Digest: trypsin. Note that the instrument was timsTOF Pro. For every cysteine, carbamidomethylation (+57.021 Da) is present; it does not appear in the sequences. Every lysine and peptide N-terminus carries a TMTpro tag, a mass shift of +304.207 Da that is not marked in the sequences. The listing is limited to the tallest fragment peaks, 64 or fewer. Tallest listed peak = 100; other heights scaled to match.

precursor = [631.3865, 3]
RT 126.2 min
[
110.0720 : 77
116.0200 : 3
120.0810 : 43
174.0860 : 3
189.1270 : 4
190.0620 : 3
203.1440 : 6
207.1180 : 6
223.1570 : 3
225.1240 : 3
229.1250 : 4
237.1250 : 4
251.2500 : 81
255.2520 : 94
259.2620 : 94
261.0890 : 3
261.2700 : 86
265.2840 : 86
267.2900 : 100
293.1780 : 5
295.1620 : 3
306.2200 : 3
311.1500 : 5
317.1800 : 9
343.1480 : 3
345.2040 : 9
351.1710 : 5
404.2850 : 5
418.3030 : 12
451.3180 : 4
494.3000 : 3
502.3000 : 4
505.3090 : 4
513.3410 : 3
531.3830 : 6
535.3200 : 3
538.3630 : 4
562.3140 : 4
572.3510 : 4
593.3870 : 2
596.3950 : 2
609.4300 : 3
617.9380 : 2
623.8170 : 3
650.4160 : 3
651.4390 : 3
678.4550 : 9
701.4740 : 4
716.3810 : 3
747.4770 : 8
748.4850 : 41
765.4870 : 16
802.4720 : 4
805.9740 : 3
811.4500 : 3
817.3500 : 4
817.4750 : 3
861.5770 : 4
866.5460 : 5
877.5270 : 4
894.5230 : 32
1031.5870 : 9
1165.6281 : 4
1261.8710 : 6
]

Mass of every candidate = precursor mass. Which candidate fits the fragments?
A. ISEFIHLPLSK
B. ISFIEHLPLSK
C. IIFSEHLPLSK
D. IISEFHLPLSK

Candidate C.

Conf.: 99%
Assignments: 110.0720 [immonium H], 120.0810 [immonium F], 418.3030 [b1], 451.3180 [y1], 531.3830 [b2], 651.4390 [y3], 678.4550 [b3], 747.4770 [b4-18], 748.4850 [y4], 765.4870 [b4], 861.5770 [y5], 894.5230 [b5], 1031.5870 [b6]